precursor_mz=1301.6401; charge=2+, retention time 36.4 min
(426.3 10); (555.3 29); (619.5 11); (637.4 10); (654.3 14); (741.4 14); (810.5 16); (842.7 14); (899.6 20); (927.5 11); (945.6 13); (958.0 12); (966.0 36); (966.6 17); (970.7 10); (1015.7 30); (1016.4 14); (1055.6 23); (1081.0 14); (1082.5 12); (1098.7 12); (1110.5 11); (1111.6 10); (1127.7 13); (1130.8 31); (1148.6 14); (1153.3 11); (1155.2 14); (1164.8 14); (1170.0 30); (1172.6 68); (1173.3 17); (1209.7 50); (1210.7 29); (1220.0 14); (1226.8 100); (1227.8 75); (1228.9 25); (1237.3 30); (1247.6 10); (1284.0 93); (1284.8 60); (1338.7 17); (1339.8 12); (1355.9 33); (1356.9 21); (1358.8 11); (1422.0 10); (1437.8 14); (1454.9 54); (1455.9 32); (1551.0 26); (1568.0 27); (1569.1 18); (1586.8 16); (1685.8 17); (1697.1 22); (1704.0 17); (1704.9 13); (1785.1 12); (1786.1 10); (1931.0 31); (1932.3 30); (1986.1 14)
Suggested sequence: EEGQEVSFEIVEGNRGPQASNVVK
Conf.: high, 99%
Modified residues: none
Chemical formula: C110H176N32O41
Share of listed intensity explained: 57%
Bonds covered: 14 of 23
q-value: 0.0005
From protein: Cold shock protein CspD (cspD, P51777)
Residues: 42-65
Species: Bacillus subtilis
Annotation: 426.3 = b4-H2O, 555.3 = b5-H2O, 654.3 = b6-H2O, 741.4 = b7-H2O, 842.7 = y8, 899.6 = y9, 966.0 = y18++, 1015.7 = y19++, 1055.6 = y10, 1148.6 = b10, 1170.0 = y11, 1172.6 = y22++, 1226.8 = y12, 1227.8 = y12 M+1, 1237.3 = y23++, 1247.6 = b11, 1355.9 = y13, 1356.9 = y13 M+1, 1358.8 = b12-H2O, 1437.8 = y14-NH3, 1454.9 = y14, 1455.9 = y14 M+1, 1551.0 = y15-NH3, 1568.0 = y15, 1569.1 = y15 M+1, 1685.8 = b15-H2O, 1697.1 = y16, 1704.0 = b15, 1704.9 = b15 M+1, 1931.0 = y18, 1986.1 = b18

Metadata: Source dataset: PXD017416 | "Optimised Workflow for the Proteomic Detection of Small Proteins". This sample is of Bacillus subtilis subsp. subtilis str. 168 origin. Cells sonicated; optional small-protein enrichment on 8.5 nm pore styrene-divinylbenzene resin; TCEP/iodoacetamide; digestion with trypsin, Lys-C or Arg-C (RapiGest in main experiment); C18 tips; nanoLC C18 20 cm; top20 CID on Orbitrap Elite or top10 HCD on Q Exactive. Conditions of this sample: strain: 168 trp+; material: cells (intracellular proteins); extract: Lys-C digest; method: LTQ Orbitrap Elite, CID. Digestion of the proteins employed trypsin. For these spectra the fragmentation method was CID. Fragment tolerance: 0.5 m/z.